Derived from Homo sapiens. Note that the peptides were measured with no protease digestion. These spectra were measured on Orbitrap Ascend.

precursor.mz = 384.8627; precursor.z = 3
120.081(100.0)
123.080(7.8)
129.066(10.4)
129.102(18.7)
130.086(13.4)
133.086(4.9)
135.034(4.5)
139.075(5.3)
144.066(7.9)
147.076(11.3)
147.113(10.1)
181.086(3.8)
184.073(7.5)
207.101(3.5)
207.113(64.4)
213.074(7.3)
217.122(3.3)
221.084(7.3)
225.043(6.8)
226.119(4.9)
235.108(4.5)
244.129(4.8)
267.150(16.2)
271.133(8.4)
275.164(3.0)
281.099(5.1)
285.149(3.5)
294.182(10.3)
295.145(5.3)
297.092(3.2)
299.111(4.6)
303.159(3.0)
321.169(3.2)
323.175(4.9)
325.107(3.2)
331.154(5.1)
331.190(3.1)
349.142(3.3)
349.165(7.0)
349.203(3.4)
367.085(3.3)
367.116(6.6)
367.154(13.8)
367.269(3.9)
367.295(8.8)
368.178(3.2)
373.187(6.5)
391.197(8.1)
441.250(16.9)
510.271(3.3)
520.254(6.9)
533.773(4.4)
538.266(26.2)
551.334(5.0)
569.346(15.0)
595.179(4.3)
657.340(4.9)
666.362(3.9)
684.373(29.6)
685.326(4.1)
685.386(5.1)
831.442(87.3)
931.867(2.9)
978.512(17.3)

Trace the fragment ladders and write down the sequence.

The precursor appears at m/z 384.8627 with charge 3+; its neutral mass is 1151.566 Da.

y-ion series, C-terminus onward, starting at 19.018 (water plus a proton):
y1 147.113: +128.095 = K
y2 294.182: +147.069 = F
y3 441.250: +147.068 = F
y4 569.346: +128.096 = K
y5 684.373: +115.027 = D
y6 831.442: +147.069 = F
y7 978.512: +147.070 = F
Delta mass, final y ion to intact peptide (MH+): 174.06 = a gap, perhaps A + C, or S + S

These singly charged ions give only part of the sequence: (174.06 Da)FFDKFFK.

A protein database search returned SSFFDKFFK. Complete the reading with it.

- SS: calculated 174.064, observed 174.06
Whole peptide: calculated 1151.565 Da, measured 1151.566.

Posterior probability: 0.99
Matched peaks: 147.113 -> y1; 294.182 -> y2; 441.250 -> y3; 569.346 -> y4; 684.373 -> y5; 831.442 -> y6; 978.512 -> y7; 129.102 -> y1-H2O; 130.086 -> y1-NH3; 551.334 -> y4-H2O; 666.362 -> y5-H2O; 147.076 -> a2; 207.113 -> SF-CO internal; 235.108 -> SF internal; 244.129 -> DK internal; 267.150 -> FF-CO internal; 295.145 -> FF internal; 391.197 -> FDK internal; 538.266 -> FFDK internal; 120.081 -> F immonium